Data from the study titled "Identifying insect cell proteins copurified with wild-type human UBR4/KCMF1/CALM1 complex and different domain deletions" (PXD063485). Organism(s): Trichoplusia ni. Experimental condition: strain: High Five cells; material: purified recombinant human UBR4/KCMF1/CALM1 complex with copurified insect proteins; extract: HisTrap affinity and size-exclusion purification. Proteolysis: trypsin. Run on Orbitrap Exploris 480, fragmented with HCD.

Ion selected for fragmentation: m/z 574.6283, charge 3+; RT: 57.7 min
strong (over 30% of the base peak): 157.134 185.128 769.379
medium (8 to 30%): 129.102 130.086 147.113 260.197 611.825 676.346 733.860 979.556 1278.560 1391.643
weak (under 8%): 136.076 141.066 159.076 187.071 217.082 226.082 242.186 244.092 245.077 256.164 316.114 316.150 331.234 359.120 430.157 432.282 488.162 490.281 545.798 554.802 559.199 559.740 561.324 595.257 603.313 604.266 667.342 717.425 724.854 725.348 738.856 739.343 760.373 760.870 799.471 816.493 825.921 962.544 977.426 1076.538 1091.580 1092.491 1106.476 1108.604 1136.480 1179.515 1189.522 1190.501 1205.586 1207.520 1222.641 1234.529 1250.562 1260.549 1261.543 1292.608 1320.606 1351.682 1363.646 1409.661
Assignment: ALADENEYVRETALK
Certainty: high, 99%
Mods: none
Chemical formula: C74H120N20O27
Mass error: -0.1 ppm
Explained intensity: 87%
Bonds covered: 14 of 14
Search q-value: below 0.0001
Protein's organism: Trichoplusia ni
Measured neutral mass: 1720.863 Da
Order not shown by the fragments: none
Interpreted peaks: y1-H2O+ 129.102; y1-NH3+ 130.086; imm Y 136.076; y1+ 147.113; a2+ 157.134; internal AD-CO 159.076; b2+ 185.128; internal AD 187.071; internal DE-CO 217.082; internal EN-H2O 226.082; y2-H2O+ 242.186; internal EN 244.092; internal DE 245.077; b3+ 256.164; y2+ 260.197; internal ADE 316.114; y3+ 331.234; internal DEN 359.120; internal ADEN 430.157; y4+ 432.282; internal DENE 488.162; y8++ 490.281; y9-H2O++ 545.798; y9++ 554.802; y5+ 561.324; y10-NH3++ 603.313; y10++ 611.825; y11-H2O++ 667.342; y11++ 676.346; y6+ 717.425; y12-H2O++ 724.854; y12-NH3++ 725.348; y12++ 733.860; y13-H2O++ 760.373; y13-NH3++ 760.870; y13++ 769.379; y7-NH3+ 799.471; y7+ 816.493; y14++ 825.921; y8+ 979.556; y9-NH3+ 1091.580; y9+ 1108.604; y10+ 1222.641; y11+ 1351.682; a12+ 1363.646; b12+ 1391.643